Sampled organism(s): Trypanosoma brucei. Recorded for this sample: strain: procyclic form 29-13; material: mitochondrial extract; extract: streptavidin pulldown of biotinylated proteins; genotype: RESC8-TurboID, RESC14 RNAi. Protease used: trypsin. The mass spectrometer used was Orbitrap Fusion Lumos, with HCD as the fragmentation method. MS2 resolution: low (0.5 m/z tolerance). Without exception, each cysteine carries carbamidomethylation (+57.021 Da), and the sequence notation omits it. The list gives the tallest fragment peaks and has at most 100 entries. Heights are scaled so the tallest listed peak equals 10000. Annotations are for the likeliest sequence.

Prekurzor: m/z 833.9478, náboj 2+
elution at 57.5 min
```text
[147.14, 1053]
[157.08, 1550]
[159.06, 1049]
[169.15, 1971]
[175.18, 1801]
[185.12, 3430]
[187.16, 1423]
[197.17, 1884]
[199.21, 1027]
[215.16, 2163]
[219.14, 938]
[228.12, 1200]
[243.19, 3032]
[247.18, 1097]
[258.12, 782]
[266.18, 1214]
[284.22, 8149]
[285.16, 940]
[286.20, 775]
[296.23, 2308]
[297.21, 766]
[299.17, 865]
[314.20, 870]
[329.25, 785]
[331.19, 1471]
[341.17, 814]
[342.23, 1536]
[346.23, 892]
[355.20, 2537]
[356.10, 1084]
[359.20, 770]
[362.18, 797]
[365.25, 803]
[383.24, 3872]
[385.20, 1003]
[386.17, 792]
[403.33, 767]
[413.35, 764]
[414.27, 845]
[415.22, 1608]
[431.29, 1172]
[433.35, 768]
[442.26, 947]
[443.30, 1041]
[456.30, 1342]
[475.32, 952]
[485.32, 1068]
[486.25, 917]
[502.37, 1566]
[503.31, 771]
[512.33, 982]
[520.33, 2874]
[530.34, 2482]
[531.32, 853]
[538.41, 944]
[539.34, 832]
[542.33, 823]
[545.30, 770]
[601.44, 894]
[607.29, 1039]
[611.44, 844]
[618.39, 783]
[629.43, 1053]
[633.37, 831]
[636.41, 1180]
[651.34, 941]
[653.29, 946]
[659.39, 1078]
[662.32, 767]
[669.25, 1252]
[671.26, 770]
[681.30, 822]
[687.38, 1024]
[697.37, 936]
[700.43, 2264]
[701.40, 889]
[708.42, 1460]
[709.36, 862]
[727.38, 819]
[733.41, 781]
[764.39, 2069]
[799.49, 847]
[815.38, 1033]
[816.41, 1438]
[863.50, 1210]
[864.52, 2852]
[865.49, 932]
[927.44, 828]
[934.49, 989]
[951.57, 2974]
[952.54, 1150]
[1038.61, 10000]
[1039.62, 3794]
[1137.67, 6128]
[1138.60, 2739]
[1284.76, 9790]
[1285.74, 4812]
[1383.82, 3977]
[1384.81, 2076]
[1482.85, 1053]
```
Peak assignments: y1 +R = 175.18 | y4 +TML = 520.33 | y5 +S = 607.29 | y6 +T = 708.42 | y8 +GV = 864.52 | y9 +S = 951.57 | y10 +S = 1038.61 | y11 +V = 1137.67 | y12 +F = 1284.76 | y13 +V = 1383.82 | y14 +V = 1482.85 | b2 +SP = 185.12 | b3 +V = 284.22 | b4 +V = 383.24 | b5 +F = 530.34 | b6 +V = 629.43 | y9-NH3 = 934.49 | b3-H2O = 266.18 | b4-H2O = 365.25 | b5-H2O = 512.33 | b6-H2O = 611.44 | a4 = 355.20 | a6 = 601.44 | a2 or y1-H2O = 157.08 | a5 or y4-H2O = 502.37 | b5 isotope = 531.32 | y6 isotope = 709.36 | y8 isotope = 865.49 | y9 isotope = 952.54 | y10 isotope = 1039.62 | y11 isotope = 1138.60 | y12 isotope = 1285.74 | y13 isotope = 1384.81
Interpretation: SPVVFVSSGVTSTMLR, secure
Chemical formula: C73H123N19O23S; Theoretical neutral mass: 1665.8760 Da; Explained intensity: 55%; Bonds covered: 11 of 15; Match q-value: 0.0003; Taxon: Trypanosoma brucei; Observed mass: 1665.881 Da; Stretches of unproven order: S1-P2, G9-V10, T13-L15